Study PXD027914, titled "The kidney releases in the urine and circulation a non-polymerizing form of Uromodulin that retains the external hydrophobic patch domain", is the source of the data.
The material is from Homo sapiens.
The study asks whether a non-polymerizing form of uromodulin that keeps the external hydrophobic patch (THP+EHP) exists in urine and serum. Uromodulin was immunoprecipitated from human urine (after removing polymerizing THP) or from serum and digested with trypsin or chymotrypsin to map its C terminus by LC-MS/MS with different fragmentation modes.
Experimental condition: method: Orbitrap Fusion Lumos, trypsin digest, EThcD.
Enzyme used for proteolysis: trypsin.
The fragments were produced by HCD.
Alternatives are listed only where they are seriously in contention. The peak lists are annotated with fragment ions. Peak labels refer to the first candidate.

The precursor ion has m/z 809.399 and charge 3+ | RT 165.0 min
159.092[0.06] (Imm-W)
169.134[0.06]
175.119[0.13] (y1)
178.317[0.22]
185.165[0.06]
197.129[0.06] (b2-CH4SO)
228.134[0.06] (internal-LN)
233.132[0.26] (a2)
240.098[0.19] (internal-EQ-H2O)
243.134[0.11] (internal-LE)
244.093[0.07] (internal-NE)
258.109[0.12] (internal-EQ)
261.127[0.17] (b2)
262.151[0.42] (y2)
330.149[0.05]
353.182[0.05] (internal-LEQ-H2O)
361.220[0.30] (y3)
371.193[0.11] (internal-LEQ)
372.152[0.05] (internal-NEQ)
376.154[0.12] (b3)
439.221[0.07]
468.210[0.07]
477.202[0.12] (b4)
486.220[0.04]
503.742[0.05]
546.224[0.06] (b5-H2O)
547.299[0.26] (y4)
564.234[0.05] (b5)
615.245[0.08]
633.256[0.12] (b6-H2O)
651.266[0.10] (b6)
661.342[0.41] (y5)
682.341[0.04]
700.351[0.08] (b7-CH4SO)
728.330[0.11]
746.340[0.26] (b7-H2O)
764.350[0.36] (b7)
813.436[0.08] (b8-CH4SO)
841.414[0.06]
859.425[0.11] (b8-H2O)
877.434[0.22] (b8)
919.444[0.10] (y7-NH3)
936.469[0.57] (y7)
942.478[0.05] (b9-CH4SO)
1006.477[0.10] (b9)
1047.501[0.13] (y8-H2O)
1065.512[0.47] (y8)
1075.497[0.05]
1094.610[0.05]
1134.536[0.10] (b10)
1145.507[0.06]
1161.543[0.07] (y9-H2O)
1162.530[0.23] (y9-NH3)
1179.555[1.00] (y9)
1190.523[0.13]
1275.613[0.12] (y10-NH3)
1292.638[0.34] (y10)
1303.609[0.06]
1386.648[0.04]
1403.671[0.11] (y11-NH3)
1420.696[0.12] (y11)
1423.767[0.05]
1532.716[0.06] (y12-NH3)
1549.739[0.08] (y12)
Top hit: M[Oxidation]LN[Deamidated]TSSLLEQLNEQFNWVSR
Assignment confidence: fairly confident
Alternatives: -
PTMs: oxidation on M1 and deamidation on N3; Species: Homo sapiens; Order taken from the database: M1-L2, Q14-F15